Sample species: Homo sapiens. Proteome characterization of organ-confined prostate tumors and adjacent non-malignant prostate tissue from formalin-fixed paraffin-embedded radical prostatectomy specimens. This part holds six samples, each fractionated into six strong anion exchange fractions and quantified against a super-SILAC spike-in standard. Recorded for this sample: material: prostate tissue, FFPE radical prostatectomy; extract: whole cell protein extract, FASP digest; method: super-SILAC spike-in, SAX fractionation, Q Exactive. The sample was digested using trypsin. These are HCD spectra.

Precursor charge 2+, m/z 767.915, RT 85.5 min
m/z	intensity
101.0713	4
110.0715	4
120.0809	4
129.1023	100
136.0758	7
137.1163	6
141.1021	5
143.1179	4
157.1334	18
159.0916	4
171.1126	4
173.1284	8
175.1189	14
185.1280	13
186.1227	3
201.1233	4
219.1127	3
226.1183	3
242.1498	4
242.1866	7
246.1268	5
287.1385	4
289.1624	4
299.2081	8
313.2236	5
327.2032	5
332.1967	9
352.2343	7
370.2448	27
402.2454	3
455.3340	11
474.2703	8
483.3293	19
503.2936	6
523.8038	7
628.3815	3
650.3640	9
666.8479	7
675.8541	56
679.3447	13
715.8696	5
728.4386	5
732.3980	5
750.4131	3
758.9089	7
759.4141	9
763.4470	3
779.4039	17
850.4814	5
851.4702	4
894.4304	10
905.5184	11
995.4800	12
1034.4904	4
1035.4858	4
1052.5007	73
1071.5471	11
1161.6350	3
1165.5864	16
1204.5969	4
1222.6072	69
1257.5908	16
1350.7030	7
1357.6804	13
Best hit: ALKGIGTDEFTLNR [0.99]
Molecular formula: C67H111N19O22 | Share of listed intensity explained: 62% | Cleavages seen: 13 of 13 | Protein match: Annexin A3 (ANXA3, P12429) | Protein's organism: Homo sapiens | Residues the ladder does not order: none
Fragment matches: {"imm. F": 120.0809, "int(GI-CO)": 143.1179, "a2": 157.1334, "int(GI)": 171.1126, "y1": 175.1189, "b2": 185.1280, "int(KG)": 186.1227, "int(LK)": 242.1866, "y2": 289.1624, "int(LKG)": 299.2081, "b3": 313.2236, "b4-H2O": 352.2343, "b4": 370.2448, "y3": 402.2454, "a5": 455.3340, "b5": 483.3293, "y4": 503.2936, "y5": 650.3640, "y12-H2O++": 666.8479, "y12++": 675.8541, "y13++": 732.3980, "parent-H2O++": 758.9089, "parent-H2O++ isotope": 759.4141, "y6": 779.4039, "y7": 894.4304, "y8": 995.4800, "y9-H2O": 1034.4904, "y9-H2O isotope": 1035.4858, "y9": 1052.5007, "y10": 1165.5864, "y11-H2O": 1204.5969, "y11": 1222.6072, "y12": 1350.7030}